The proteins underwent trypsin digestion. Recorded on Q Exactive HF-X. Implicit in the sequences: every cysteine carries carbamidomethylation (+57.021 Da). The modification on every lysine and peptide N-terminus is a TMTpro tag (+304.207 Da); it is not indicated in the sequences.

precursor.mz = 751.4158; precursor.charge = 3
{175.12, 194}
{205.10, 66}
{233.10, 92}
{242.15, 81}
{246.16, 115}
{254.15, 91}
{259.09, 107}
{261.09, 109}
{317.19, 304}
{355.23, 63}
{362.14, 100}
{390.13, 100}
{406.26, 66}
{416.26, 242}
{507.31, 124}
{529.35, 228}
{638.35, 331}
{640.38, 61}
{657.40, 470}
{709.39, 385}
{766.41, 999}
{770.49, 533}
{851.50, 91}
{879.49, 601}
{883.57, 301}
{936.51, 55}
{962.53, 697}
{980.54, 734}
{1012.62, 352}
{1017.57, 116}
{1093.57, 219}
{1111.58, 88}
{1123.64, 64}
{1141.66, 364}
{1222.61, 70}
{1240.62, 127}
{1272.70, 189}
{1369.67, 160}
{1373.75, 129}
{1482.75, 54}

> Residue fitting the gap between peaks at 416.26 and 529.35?
That is a gap of 113.09, so it matches leucine or isoleucine (L/I) (residue mass 113.08).

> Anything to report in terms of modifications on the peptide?
Negative.

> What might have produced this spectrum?
1. TTMAGLTMEELIQLVAAR, 99%

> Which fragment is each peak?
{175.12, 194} [y1+]
{205.10, 66} [int. TM-CO]
{233.10, 92} [int. TM]
{242.15, 81} [int. IQ]
{246.16, 115} [y2+]
{254.15, 91} [?]
{259.09, 107} [int. EE]
{261.09, 109} [int. ME]
{317.19, 304} [y3+]
{355.23, 63} [int. LIQ]
{362.14, 100} [int. TME]
{390.13, 100} [int. MEE]
{406.26, 66} [b1+]
{416.26, 242} [y4+]
{507.31, 124} [b2+]
{529.35, 228} [y5+]
{638.35, 331} [b3+]
{640.38, 61} [y6-NH3+]
{657.40, 470} [y6+]
{709.39, 385} [b4+]
{766.41, 999} [b5+]
{770.49, 533} [y7+]
{851.50, 91} [a6+]
{879.49, 601} [b6+]
{883.57, 301} [y8+]
{936.51, 55} [?]
{962.53, 697} [b7-H2O+]
{980.54, 734} [b7+]
{1012.62, 352} [y9+]
{1017.57, 116} [?]
{1093.57, 219} [b8-H2O+]
{1111.58, 88} [b8+]
{1123.64, 64} [y10-H2O+]
{1141.66, 364} [y10+]
{1222.61, 70} [b9-H2O+]
{1240.62, 127} [b9+]
{1272.70, 189} [y11+]
{1369.67, 160} [b10+]
{1373.75, 129} [y12+]
{1482.75, 54} [b11+]

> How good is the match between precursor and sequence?
Calculated m/z 751.4153 implies an error of +0.7 ppm.

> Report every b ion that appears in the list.
b1, b2, b3, b4, b5, b6, b7, b8, b9, b10 and b11.